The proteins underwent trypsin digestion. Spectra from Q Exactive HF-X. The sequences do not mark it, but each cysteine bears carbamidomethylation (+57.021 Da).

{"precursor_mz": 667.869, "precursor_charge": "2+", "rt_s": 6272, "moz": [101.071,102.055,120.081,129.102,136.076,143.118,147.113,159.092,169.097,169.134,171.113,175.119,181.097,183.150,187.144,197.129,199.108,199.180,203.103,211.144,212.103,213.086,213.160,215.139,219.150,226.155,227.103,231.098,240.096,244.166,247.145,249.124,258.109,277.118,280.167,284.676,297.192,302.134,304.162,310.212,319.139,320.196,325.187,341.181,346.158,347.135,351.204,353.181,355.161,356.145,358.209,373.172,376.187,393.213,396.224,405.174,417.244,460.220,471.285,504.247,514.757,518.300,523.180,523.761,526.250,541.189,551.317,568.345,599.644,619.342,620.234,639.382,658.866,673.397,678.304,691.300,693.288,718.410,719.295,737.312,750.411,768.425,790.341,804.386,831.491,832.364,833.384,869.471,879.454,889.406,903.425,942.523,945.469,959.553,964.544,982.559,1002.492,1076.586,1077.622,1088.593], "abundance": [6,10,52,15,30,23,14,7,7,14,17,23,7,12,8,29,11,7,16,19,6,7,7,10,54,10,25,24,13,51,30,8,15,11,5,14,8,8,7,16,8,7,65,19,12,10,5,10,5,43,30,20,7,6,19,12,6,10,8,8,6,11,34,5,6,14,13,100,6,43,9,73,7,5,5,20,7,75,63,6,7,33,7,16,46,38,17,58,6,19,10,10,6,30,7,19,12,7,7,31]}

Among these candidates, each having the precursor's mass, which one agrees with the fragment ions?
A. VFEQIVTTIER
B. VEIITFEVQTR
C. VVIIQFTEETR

A, sequence VFEQIVTTIER. How many b and y ions does each candidate match? 11 for A, 1 for B and 1 for C.

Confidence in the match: confident, 99%
Interpreted peaks: immonium Q 101.071, immonium E 102.055, immonium F 120.081, y1 175.119, a2 219.150, b2 247.145, y2 304.162, b3 376.187, internal FEQ 405.174, y3 417.244, b4 504.247, y5 619.342, precursor-18(2+) 658.866, y6 718.410, y7 831.491, y8-17 942.523, y8 959.553, y9 1088.593